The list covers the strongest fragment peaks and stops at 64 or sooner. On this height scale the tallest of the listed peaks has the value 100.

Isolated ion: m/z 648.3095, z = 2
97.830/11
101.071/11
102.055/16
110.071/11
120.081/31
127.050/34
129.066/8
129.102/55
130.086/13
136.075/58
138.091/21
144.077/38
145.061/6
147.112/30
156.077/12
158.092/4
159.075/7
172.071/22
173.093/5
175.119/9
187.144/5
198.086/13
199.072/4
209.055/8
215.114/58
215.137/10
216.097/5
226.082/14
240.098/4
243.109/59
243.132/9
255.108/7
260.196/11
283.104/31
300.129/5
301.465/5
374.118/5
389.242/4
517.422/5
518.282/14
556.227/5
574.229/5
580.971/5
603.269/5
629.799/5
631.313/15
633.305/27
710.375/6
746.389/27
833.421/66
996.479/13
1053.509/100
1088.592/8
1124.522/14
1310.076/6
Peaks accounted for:
m/z 147.11: y_1
m/z 260.20: y_2
m/z 389.24: y_3
m/z 518.28: y_4
m/z 633.31: y_5
m/z 746.39: y_6
m/z 833.42: y_7
m/z 996.48: y_8
m/z 1053.51: y_9
m/z 172.07: b_1
m/z 243.11: b_2
m/z 300.13: b_3
m/z 129.10: y_1-H2O
m/z 130.09: y_1-NH3
m/z 226.08: b_2-NH3
m/z 283.10: b_3-NH3
m/z 144.08: a_1
m/z 215.11: a_2
m/z 101.07: int. AG-CO
m/z 129.07: int. AG
m/z 215.14: int. EL-CO
m/z 243.13: int. EL
m/z 374.12: int. DEE
m/z 102.06: imm E
m/z 136.08: imm Y
Best candidate: [+57.0215]-NAGYSIDEELK, moderate, 65%; alternatively none of these, very low, 35%
Measured neutral mass: 1294.604 Da

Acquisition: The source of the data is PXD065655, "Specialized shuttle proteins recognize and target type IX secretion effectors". The material is from Flavobacterium johnsoniae. Recorded for this sample: strain: CJ1827 (streptomycin-resistant derivative of ATCC 17061); material: cell lysate; medium: Casitone Yeast Extract (CYE); extract: anti-GFP co-immunoprecipitation after DSSO cross-linking. Proteolysis: trypsin. The instrument used was Q Exactive Plus. Processing: isotope clusters collapsed and converted to charge 1; other peaks left as measured.